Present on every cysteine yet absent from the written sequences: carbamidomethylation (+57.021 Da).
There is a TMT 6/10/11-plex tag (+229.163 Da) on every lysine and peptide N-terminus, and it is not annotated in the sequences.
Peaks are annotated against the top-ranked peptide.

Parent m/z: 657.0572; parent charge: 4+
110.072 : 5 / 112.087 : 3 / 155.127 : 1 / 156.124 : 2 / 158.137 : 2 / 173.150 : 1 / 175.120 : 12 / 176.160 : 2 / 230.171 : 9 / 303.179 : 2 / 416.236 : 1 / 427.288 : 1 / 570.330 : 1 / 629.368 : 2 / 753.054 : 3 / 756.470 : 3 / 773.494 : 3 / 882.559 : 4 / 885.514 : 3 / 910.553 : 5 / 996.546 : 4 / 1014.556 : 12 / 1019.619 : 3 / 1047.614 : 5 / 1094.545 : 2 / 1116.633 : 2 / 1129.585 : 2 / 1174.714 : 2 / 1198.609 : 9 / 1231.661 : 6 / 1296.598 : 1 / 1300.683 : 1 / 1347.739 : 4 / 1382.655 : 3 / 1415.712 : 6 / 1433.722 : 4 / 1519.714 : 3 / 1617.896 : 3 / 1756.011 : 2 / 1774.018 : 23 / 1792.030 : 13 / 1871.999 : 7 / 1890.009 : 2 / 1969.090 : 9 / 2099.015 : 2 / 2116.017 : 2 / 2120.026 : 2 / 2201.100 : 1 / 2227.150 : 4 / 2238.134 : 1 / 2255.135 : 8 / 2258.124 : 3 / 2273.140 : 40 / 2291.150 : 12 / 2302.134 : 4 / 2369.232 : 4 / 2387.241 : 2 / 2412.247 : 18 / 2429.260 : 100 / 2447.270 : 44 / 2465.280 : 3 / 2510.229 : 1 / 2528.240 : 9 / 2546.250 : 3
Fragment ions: y1 +R = 175.120, y4 +KSH = 756.470, y5 +E = 885.514, y6 +E = 1014.556, y7 +D = 1129.585, b2 +GE = 416.236, b3 +K = 773.494, b4 +H = 910.553, b5 +H = 1047.614, y6-H2O = 996.546, y8-H3PO4 = 1198.609, b6-H3PO4 = 1116.633, b7-H3PO4 = 1231.661, a4 = 882.559, a5 = 1019.619, imm. H = 110.072, imm. R-NH3 = 112.087, tag ion = 230.171
Ranking:
1. GEKHHS[+79.9663]DS[+79.9663]DEEKSHR	very high
Calculated monoisotopic mass: 2624.1990 Da | Explained intensity: 20% | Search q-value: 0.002 | Protein: Zinc finger CCCH domain-containing protein 4 (ZC3H4, Q9UPT8) | Taxon: Homo sapiens | Order not fixed by the main ion series: G1-E2, S6-S8, K12-H14

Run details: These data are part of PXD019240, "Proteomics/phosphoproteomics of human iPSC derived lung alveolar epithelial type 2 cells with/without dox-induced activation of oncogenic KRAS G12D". Species: Homo sapiens. The sample: strain: iPSC line with NKX2-1 GFP and SFTPC tdTomato reporters; material: iPSC-derived alveolar epithelial type 2 cells; genotype: doxycycline-inducible KRAS G12D in AAVS1; extract: phosphopeptide enrichment; tmt mix: doxycycline vs vehicle. Protein digestion was performed with trypsin. Analysis was carried out on Q Exactive HF-X. Fragment peaks have been charge-reduced to 1+ wherever their charge could be determined.